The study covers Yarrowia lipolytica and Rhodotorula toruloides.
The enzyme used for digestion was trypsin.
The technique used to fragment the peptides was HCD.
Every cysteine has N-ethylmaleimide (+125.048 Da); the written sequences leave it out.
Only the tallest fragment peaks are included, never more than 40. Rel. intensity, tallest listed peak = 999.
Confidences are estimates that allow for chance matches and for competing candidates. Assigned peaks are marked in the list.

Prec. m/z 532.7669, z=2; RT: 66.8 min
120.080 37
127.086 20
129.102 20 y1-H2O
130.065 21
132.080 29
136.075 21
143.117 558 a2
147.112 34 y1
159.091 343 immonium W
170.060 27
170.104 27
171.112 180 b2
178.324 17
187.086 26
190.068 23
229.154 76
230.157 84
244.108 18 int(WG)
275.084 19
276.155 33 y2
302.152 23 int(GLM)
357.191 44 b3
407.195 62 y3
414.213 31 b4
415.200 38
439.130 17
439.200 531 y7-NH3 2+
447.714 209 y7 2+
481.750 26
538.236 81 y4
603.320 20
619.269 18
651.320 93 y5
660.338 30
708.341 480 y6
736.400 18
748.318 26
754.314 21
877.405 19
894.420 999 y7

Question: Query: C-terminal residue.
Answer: Lysine, symbol K.

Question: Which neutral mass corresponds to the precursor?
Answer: Subtract 1.00728 from the m/z and multiply the result by 2: 1063.519 Da.

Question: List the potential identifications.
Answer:
#1 AVWGLMMEK (99%)

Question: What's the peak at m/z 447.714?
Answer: m/z 447.714 is identified as y7 2+, representing the last 7 residues (WGLMMEK), charge 2+.

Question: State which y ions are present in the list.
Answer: y1, y2, y3, y4, y5, y6 and y7.

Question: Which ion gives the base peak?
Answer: The ion y7 gives the peak at m/z 894.420; it corresponds to the last 7 residues (WGLMMEK), charge 1+.

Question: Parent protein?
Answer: RHTO0S06e06304g1_1 (RHTO0S_06e06304g, A0A061AVV7, Rhodotorula toruloides), residues 463 to 471; number of other genes with the same peptide: 2.